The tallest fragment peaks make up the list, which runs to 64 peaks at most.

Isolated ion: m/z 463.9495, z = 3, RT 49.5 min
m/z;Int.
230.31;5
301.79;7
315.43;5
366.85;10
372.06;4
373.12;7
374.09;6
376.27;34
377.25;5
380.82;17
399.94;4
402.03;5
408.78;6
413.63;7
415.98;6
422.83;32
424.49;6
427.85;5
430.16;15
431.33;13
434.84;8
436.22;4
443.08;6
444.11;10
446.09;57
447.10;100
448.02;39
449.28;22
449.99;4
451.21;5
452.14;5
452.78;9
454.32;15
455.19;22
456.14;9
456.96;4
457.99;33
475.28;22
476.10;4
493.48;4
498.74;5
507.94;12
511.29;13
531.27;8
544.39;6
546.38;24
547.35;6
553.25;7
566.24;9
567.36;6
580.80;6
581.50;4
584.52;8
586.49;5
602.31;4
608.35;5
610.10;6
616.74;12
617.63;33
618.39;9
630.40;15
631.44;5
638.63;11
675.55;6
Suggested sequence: EDK[+229.1629]LEAVK[+229.1629] (confidence 75%) or [+229.1629]-INEEISVK[+229.1629] (confidence 5%)
The evidence is split between these peptides.
Precursor neutral mass: 1388.827 Da
Ions assigned, taking the likeliest candidate:
m/z 376.27: y1
m/z 377.25: y1 iso1
m/z 422.83: b5^2+
m/z 449.28: b6-18^2+
m/z 457.99: prec-18^3+
m/z 475.28: y2
m/z 476.10: y2 iso1
m/z 507.94: b7^2+
m/z 546.38: y3
m/z 547.35: y3 iso1
m/z 602.31: b3
m/z 675.55: y4

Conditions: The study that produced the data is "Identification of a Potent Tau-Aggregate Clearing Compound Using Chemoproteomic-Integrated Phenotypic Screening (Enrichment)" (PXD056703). The specimen is from Homo sapiens. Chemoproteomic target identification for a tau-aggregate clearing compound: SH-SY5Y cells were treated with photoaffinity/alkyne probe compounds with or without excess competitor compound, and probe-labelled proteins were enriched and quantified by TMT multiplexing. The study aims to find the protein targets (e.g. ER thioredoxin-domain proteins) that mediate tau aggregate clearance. Sample details: strain: SH-SY5Y; material: cell lysate; extract: streptavidin enrichment of probe-labelled proteins. Proteins were subjected to digestion with trypsin. Instrument: Orbitrap Fusion Lumos, CID. Expect fragment mass errors of up to 0.5 m/z.